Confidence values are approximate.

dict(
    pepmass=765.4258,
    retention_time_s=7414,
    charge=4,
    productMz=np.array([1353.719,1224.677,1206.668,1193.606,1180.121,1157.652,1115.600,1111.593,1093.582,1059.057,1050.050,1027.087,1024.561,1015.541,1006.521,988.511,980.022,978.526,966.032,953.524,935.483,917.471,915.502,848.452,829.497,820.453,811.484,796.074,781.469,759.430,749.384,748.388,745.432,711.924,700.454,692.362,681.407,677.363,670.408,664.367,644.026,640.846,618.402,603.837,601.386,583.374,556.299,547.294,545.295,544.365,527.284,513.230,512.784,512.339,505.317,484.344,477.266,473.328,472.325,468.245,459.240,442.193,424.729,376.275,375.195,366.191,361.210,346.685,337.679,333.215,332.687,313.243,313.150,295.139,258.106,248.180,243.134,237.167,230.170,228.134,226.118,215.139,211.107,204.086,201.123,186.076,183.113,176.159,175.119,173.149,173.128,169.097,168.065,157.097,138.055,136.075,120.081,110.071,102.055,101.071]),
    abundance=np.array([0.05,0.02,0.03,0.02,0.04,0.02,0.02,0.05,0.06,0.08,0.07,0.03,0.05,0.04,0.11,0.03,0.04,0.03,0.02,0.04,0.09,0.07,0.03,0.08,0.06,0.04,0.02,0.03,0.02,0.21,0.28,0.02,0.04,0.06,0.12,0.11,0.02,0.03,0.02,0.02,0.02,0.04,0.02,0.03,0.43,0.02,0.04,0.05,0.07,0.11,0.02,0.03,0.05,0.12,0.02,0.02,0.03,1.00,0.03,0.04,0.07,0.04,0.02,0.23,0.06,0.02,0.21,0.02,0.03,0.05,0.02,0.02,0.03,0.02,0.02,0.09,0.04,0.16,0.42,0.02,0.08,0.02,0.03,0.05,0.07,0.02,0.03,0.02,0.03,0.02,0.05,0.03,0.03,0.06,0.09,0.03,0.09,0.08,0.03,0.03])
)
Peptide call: [+229.1629]-MPSFGVSAPGK[+229.1629]PSQEASLEVGAPK[+229.1629]
P(correct): 99%
Mods: a TMT 6/10/11-plex tag on the N-terminus, a TMT 6/10/11-plex tag on K11 and a TMT 6/10/11-plex tag on K24
Molecular formula: C128[13C]12H227N30[15N]3O40S
Calculated mass: 3057.6777 Da
Error: -1.2 ppm
Matched intensity: 75%
Bonds covered: 18 of 23
Taxon: Mus musculus
Observed mass: 3057.674 Da
Peaks accounted for: [(101.071, "Q immonium"), (102.055, "E immonium"), (120.081, "F immonium"), (157.097, "int(GV)"), (169.097, "int(AP)"), (173.128, "int(SL-CO)"), (183.113, "int(SL-H2O)"), (201.123, "int(SL)"), (215.139, "int(LE-CO)"), (226.118, "int(APG)"), (228.134, "int(VGA)"), (230.170, "tag ion"), (237.167, "y(2)++"), (243.134, "int(LE)"), (258.106, "int(QE)"), (295.139, "int(PSQ-H2O)"), (313.150, "int(PSQ)"), (333.215, "a(1)+"), (361.210, "b(1)+"), (376.275, "y(1)+"), (442.193, "int(PSQE)"), (473.328, "y(2)+"), (512.339, "int(PGK[+229.1629])"), (513.230, "int(PSQEA)"), (527.284, "b(3)-H2O+"), (544.365, "y(3)+"), (545.295, "b(3)+"), (583.374, "y(4)-H2O+"), (601.386, "y(4)+"), (664.367, "a(4)+"), (670.408, "int(K[+229.1629]PSQ)"), (692.362, "b(4)+"), (700.454, "y(5)+"), (749.384, "b(5)+"), (759.430, "b(11)++"), (811.484, "y(6)-H2O+"), (820.453, "a(6)+"), (829.497, "y(6)+"), (848.452, "b(6)+"), (915.502, "b(14)++"), (917.471, "b(7)-H2O+"), (935.483, "b(7)+"), (978.526, "a(8)+"), (980.022, "b(15)++"), (988.511, "b(8)-H2O+"), (1006.521, "b(8)+"), (1015.541, "b(16)++"), (1027.087, "y(16)++"), (1050.050, "b(17)-H2O++"), (1059.057, "b(17)++"), (1115.600, "b(18)++"), (1180.121, "b(19)++")]

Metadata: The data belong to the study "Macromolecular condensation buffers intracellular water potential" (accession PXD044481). In terms of species, the sample is from Mus musculus. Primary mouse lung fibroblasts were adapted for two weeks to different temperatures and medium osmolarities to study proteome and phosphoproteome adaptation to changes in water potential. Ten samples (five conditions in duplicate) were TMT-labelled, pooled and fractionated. The sample: material: primary lung fibroblasts; tmt channels: control, hypoosmotic, hyperosmotic, low temperature, high temperature (duplicates) mixed in one run. The protein sample was treated with trypsin for digestion. MS2 spectra: HCD, acquired on Q Exactive.